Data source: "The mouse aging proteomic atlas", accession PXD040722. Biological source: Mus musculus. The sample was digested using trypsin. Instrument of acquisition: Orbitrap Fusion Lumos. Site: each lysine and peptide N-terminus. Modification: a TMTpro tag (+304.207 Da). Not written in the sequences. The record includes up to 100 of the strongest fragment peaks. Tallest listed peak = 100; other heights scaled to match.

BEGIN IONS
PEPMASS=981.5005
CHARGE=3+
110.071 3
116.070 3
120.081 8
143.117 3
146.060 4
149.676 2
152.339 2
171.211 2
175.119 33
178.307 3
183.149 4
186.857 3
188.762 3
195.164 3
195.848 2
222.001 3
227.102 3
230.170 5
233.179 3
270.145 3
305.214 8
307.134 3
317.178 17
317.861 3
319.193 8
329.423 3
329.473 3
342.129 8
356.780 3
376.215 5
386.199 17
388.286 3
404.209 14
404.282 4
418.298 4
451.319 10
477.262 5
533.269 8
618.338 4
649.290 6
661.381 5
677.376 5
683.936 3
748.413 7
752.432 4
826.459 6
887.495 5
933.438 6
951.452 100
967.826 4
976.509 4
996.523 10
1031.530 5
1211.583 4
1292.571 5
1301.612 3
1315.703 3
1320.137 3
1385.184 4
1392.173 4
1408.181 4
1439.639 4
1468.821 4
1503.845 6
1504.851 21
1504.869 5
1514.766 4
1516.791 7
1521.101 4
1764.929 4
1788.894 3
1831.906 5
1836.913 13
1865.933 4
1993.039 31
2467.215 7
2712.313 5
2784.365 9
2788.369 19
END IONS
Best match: GDTVARPLFLEFPEDPSTW(kyn)SVDR
Match confidence: 0.35
Alternatives: nothing close
Assigned peaks:
imm(F) 120.081
y1 175.119
cleaved tag 305.214
int. PED 342.129
b2 477.262
y5-NH3 649.290
b4 677.376
b5 748.413
b11++ 752.432
b6-NH3 887.495
y8-H2O 933.438
y8 951.452
b15++ 996.523
y11 1292.571
y12 1439.639
b11 1503.845